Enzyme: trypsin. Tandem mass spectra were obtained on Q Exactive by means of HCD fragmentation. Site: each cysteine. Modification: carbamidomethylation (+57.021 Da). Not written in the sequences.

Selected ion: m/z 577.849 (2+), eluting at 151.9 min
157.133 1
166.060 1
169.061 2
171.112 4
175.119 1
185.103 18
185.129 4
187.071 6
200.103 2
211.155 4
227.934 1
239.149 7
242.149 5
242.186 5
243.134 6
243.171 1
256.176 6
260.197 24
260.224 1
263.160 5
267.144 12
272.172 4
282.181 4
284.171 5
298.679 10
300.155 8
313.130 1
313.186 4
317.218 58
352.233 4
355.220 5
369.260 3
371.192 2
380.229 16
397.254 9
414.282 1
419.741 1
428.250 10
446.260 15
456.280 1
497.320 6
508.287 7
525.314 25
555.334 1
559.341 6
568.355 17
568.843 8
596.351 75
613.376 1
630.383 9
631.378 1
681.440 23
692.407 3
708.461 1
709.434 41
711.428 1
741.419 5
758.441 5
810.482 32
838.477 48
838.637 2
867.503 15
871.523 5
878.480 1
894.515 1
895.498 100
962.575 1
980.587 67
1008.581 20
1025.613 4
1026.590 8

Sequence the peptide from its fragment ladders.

The precursor sits at m/z 577.849 with charge 2+, so the neutral mass is 1153.683 Da.

y series from the C-terminal end, starting value H2O + H+ (19.018):
y2 260.197: +241.179 = a gap that fits K + L/I (order open)
y3 317.218: +57.021 = G
y4 446.260: +129.042 = E
y5 559.341: +113.081 = L/I
y6 630.383: +71.042 = A
y7 758.441: +128.058 = Q
y8 871.523: +113.082 = L/I
MH+ exceeds the last y ion by 283.17, corresponding to a gap, not read here

b ions read from the N-terminal end; the starting point is a proton (1.007):
b 185.103: +184.096 = a gap that fits P + S (order open)
b 284.171: +99.068 = V
b 397.254: +113.083 = L/I
b 525.314: +128.060 = Q
b 596.351: +71.037 = A
b 709.434: +113.083 = L/I
b 838.477: +129.043 = E
b 895.498: +57.021 = G
b 1008.581: +113.083 = L/I
MH+ less water exceeds the last b ion by 128.10, corresponding to K

Together the steps give [184.096 Da]VLQALEGLK, with each open stretch written as its mass. L is written for L/I.

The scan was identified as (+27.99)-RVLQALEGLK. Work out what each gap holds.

The gap of 184.096 is (+27.99)-R, calculated 184.096.
Whole peptide: calculated 1153.682 Da, measured 1153.683.

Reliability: highly likely
Identified fragments: int. AL-CO at 157.13 | int. EG-H2O at 169.06 | int. GL at 171.11 | b1 at 185.10 | int. AL at 185.13 | int. EG at 187.07 | int. QA at 200.10 | int. LQ at 242.15 | y2-H2O at 242.19 | int. LE at 243.13 | y2-NH3 at 243.17 | a2 at 256.18 | y2 at 260.20 | b2-NH3 at 267.14 | b2 at 284.17 | b5²⁺ at 298.68 | int. LEG at 300.16 | int. LQA at 313.19 | y3 at 317.22 | b6²⁺ at 355.22 | a3 at 369.26 | int. ALEG at 371.19 | b3-NH3 at 380.23 | b3 at 397.25 | b7²⁺ at 419.74 | y4-H2O at 428.25 | y4 at 446.26 | a4 at 497.32 | b4-NH3 at 508.29 | b4 at 525.31 | y5 at 559.34 | a5 at 568.36 | prec-H2O²⁺ at 568.84 | b5 at 596.35 | y6 at 630.38 | a6 at 681.44 | b6-NH3 at 692.41 | b6 at 709.43 | y7-NH3 at 741.42 | y7 at 758.44 | a7 at 810.48 | b7 at 838.48 | a8 at 867.50 | y8 at 871.52 | b8 at 895.50 | a9 at 980.59 | b9 at 1008.58